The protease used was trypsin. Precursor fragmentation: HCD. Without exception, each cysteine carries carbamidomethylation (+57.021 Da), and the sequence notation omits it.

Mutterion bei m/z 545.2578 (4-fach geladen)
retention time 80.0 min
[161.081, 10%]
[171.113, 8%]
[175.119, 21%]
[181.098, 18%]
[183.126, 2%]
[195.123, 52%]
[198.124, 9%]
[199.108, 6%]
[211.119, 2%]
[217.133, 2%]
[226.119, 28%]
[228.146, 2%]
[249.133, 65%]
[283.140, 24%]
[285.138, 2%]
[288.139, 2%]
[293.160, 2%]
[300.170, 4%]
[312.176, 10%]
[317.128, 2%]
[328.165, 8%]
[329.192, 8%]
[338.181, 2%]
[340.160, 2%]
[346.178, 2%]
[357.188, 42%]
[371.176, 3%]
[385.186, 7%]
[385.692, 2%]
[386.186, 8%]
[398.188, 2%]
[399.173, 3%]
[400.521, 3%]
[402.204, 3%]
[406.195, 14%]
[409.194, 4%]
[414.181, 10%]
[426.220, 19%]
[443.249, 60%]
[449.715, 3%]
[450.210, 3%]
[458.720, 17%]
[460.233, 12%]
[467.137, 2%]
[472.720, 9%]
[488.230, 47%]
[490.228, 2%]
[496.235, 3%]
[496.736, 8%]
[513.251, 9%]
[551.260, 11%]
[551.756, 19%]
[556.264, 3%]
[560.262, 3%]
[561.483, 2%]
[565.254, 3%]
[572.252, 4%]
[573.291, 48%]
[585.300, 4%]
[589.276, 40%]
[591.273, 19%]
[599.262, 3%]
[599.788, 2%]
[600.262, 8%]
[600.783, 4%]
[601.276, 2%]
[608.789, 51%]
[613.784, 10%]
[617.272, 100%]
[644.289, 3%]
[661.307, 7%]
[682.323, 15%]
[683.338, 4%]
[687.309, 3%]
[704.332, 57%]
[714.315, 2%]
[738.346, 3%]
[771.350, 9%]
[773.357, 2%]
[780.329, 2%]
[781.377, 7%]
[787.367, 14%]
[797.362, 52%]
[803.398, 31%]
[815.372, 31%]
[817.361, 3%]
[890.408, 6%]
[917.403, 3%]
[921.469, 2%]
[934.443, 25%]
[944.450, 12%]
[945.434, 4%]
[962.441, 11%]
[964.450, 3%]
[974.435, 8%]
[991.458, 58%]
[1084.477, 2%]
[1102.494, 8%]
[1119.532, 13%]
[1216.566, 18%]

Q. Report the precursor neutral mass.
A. M = (m/z − 1.00728) × 4 = 2177.002 Da.

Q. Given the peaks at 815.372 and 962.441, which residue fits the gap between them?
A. That is a gap of 147.069, so it matches phenylalanine (F) (residue mass 147.068).

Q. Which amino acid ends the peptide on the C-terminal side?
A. It is arginine (R).

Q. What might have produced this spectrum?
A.
- RAEMEPTFPQGMVMFNHR: 0.99

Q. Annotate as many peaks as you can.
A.
y1 175.119
y2 312.176
y3 426.220
y4 573.291
y5 704.332
y6 803.398
y6 2+ 402.204
y7 934.443
y8 991.458
y8 2+ 496.235
y9 1119.532
y9 2+ 560.262
y10 1216.566
y10 2+ 608.789
y10 3+ 406.195
y11 2+ 682.323
y13 2+ 781.377
b2 228.146
b3 357.188
b4 488.230
b5 617.272
b7 815.372
b8 962.441
y3-NH3 409.194
y4-NH3 556.264
y5-NH3 687.309
y7-NH3 917.403
y8-NH3 974.435
y9-NH3 1102.494
y9-NH3 2+ 551.756
b2-NH3 211.119
b3-NH3 340.160
b5-H2O 599.262
b7-H2O 797.362
b8-H2O 2+ 472.720
b11-H2O 2+ 613.784
a3 329.192
a4 460.233
a5 589.276
PT-CO internal 171.113
PT-H2O internal 181.098
PQ-CO internal 198.124
PT internal 199.108
PQ internal 226.119
PQG internal 283.140
GMV internal 288.139
QGM internal 317.128
PTF-H2O internal 328.165
PTF internal 346.178
PQGM internal 414.181
PQGMV internal 513.251
PQGMVM internal 644.289

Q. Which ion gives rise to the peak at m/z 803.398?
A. Identity of m/z 803.398: y6 - the last 6 residues (VMFNHR), charge 1+.

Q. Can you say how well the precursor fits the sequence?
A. The calculated m/z equals 545.2565; accordingly, the error equals +2.4 ppm.